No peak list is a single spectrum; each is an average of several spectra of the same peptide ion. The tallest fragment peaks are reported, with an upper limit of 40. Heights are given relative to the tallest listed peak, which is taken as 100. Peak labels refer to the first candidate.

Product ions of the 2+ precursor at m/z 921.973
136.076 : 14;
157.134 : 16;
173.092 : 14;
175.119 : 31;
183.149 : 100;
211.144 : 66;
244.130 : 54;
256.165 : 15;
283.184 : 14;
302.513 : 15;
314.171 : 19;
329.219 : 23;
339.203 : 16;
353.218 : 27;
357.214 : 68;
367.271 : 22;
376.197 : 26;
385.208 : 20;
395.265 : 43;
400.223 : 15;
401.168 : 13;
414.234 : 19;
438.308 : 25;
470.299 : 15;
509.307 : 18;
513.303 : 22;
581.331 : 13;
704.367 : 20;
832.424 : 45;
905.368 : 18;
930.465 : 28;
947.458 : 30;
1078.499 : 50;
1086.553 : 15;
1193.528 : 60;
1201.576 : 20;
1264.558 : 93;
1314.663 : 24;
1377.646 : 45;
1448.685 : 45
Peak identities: 175.119 = y1 +R; 376.197 = y3 +SN; 704.367 = y6 +SQL; 832.424 = y7 +Q; 947.458 = y8 +D; 1078.499 = y9 +M; 1193.528 = y10 +D; 1264.558 = y11 +A; 1377.646 = y12 +I; 1448.685 = y13 +A; 395.265 = b4; 157.134 = a2; 367.271 = a4; 183.149 = PI-CO internal; 211.144 = PI internal; 256.165 = AIA internal; 353.218 = APIA internal; 581.331 = PIAIAD internal
Best match: LAPIAIADMDQSQLSNR, probability 0.99
Calculated mass: 1841.9305 Da; Explained intensity: 60%; Cleavages seen: 10 of 16; From protein: Inner membrane transport permease YhhJ (yhhJ, P0AGH1); Residues: 49-65; Order not shown by the fragments: L1-I4, S12-L14, S15-N16

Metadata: Source species: Escherichia coli. Fragmentation mode: HCD.